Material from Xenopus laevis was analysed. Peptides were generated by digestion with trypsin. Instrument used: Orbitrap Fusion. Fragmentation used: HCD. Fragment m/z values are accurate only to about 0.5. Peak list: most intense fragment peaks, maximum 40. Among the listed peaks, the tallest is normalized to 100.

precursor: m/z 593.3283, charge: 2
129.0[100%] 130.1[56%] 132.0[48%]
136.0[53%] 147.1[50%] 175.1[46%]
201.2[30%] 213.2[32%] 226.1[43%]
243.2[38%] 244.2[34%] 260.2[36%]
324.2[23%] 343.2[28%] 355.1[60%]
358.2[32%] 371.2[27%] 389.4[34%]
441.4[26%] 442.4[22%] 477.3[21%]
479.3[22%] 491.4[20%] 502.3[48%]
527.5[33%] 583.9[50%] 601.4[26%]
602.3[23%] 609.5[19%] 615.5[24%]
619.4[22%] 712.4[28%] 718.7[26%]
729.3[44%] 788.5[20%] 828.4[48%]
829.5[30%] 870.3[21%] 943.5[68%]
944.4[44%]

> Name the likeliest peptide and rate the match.
1. NQDVQVLELK | very strong, 99%

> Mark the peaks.
129.0 is y1-H2O | 147.1 is y1 | 226.1 is b2-NH3 | 243.2 is b2 | 260.2 is y2 | 358.2 is b3 | 371.2 is y3-H2O | 389.4 is y3 | 502.3 is y4 | 601.4 is y5 | 712.4 is y6-NH3 | 729.3 is y6 | 828.4 is y7 | 829.5 is y7 M+1 | 943.5 is y8 | 944.4 is y8 M+1